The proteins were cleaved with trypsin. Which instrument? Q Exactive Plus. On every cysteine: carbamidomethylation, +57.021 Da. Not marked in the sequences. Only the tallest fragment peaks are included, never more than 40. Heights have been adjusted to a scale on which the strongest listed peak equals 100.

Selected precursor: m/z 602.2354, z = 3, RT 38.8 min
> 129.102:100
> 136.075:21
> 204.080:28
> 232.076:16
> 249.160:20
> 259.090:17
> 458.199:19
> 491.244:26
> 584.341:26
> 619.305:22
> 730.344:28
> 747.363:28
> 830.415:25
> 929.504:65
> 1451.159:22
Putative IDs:
- CAEENCFM[Oxidation]QQSQEK - fairly high
Theoretical neutral mass: 1803.6862 Da
Bonds covered: 4 of 13
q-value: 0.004
Peak labels:
> 129.102:100 <y1-H2O>
> 136.075:21 <unknown>
> 204.080:28 <a2>
> 232.076:16 <b2>
> 249.160:20 <unknown>
> 259.090:17 <unknown>
> 458.199:19 <unknown>
> 491.244:26 <y4>
> 584.341:26 <unknown>
> 619.305:22 <y5>
> 730.344:28 <y6-NH3>
> 747.363:28 <y6>
> 830.415:25 <unknown>
> 929.504:65 <unknown>
> 1451.159:22 <unknown>